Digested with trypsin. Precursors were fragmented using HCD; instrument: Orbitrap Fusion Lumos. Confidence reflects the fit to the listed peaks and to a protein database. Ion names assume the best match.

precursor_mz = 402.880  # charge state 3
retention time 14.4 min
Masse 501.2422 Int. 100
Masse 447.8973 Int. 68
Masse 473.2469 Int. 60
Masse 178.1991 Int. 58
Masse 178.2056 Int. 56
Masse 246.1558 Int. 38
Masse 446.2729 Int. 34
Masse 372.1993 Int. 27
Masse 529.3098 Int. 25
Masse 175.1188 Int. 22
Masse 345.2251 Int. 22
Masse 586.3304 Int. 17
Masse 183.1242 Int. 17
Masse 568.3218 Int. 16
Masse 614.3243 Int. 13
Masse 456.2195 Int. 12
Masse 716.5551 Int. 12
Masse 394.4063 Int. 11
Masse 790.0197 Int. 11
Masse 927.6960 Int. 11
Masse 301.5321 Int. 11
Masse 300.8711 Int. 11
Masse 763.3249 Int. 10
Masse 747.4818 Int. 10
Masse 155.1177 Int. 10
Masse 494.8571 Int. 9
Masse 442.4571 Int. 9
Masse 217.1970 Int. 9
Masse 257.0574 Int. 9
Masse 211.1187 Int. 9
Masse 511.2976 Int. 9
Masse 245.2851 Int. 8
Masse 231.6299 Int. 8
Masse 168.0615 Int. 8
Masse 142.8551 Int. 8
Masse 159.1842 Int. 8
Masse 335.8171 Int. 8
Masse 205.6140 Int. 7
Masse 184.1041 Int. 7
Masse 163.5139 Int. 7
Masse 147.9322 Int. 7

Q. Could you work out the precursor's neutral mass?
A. 1205.618 Da, found by subtracting 1.00728 from the m/z and multiplying the difference by 3.

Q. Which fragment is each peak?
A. 175.12 [y1 +R], 246.16 [y2 +A], 345.23 [y3 +V], 446.27 [y4 +T], 372.20 [b4], 501.24 [b5 +E], 614.32 [b6 +L], 529.31 [y5-CH4SO], 211.12 [b2-NH3], 473.25 [a5], 586.33 [a6]

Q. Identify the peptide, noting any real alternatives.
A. RASGELM(+15.99)TVAR 99%

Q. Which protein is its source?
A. Glutamate--cysteine ligase catalytic subunit (Gclc, P97494), residues 565 to 575.

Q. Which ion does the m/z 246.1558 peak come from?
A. Peak at m/z 246.1558, assigned y2: the last 2 residues (AR), charge 1+.

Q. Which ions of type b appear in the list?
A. b4, b5 and b6.